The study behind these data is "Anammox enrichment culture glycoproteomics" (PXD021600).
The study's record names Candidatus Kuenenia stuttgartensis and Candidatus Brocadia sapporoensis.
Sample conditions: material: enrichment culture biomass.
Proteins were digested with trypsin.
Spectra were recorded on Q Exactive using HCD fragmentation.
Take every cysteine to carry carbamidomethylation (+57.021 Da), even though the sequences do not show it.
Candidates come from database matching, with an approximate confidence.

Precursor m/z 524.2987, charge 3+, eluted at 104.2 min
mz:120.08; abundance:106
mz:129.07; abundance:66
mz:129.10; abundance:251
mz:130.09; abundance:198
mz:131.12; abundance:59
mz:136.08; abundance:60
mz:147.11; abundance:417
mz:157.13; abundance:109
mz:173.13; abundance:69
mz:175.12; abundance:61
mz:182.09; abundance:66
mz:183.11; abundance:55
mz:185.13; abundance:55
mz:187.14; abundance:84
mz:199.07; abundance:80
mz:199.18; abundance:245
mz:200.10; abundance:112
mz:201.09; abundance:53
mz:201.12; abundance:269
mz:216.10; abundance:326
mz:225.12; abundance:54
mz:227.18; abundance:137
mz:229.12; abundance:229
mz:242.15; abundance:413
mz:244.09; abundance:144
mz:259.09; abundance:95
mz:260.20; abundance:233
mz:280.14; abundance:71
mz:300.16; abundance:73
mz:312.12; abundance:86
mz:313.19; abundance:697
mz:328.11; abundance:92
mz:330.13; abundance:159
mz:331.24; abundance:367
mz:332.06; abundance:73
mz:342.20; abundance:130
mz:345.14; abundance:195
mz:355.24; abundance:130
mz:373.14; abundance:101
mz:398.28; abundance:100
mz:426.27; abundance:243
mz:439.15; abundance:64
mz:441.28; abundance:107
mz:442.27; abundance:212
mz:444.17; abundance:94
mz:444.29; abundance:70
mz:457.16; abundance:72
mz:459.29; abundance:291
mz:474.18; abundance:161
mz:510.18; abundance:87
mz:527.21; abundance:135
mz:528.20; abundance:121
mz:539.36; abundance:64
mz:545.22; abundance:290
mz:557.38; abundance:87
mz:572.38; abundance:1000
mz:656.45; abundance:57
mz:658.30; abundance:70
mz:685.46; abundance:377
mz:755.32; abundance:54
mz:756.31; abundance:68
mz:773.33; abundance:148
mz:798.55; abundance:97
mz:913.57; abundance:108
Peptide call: TNEEAIDLILQAIK (0.99)
Formula: C69H119N17O24 | Mass error: +8.2 ppm | Intensity explained: 87% | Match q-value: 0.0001 | Source protein: Enolase (eno, Q1PYT0) | Protein's organism: Kuenenia stuttgartiensis | Observed mass: 1569.874 Da | Residues whose order the peaks leave open: T1-N2
Fragment assignments: y1 = 147.11, y2 = 260.20, y3 = 331.24, y4 = 459.29, y5 = 572.38, y6 = 685.46, y7 = 798.55, y8 = 913.57, b2 = 216.10, b3 = 345.14, b4 = 474.18, b5 = 545.22, b6 = 658.30, b7 = 773.33, y1-H2O = 129.10, y1-NH3 = 130.09, y4-H2O = 441.28, y4-NH3 = 442.27, b2-NH3 = 199.07, b3-NH3 = 328.11, b4-NH3 = 457.16, b5-H2O = 527.21, b5-NH3 = 528.20, b7-H2O = 755.32, b7-NH3 = 756.31, int. AI-CO = 157.13, int. AI = 185.13, int. LI-CO = 199.18, int. QA = 200.10, int. EA = 201.09, int. ID-CO = 201.12, int. LI = 227.18, int. ID = 229.12, int. LQ = 242.15, int. NE = 244.09, int. EE = 259.09, int. AID = 300.16, int. EEA-H2O = 312.12, int. LQA = 313.19, int. EEA = 330.13, int. IDL = 342.20, int. ILQ = 355.24, int. NEE = 373.14, int. ILQA = 426.27, int. NEEA = 444.17